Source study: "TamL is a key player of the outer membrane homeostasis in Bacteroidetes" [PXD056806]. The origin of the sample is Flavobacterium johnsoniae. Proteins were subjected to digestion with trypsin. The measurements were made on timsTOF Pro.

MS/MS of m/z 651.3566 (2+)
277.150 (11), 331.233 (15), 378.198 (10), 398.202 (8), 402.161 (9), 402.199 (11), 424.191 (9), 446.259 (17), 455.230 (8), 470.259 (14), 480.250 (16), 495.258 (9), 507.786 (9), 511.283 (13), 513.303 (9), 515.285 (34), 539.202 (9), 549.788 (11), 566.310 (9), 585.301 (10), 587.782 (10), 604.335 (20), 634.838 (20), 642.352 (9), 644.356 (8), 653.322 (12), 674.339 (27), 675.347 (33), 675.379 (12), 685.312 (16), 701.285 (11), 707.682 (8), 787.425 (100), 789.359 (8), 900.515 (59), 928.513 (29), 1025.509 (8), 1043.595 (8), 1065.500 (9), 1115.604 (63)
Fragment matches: 331.23: y3, 446.26: y4, 674.34: y6, 787.43: y7, 900.52: y8, 507.79: y9²⁺, 1115.60: y10, 402.20: b4, 515.29: b5, 549.79: y10-NH3²⁺, 1025.51: b10-NH3, 642.35: prec-H2O²⁺
What it could be:
1. SVTNLLNNDALK: 99%
Mods: none
Chemical formula: C55H96N16O20
Precursor error: -0.0 ppm
Explained intensity: 51%
Protein match: Carbohydrate family 9 binding domain-like (SAMN05444388_101140, A0A1M5FWE4)
Protein positions: 773-784
Residues whose order the peaks leave open: S1-V2, A10-K12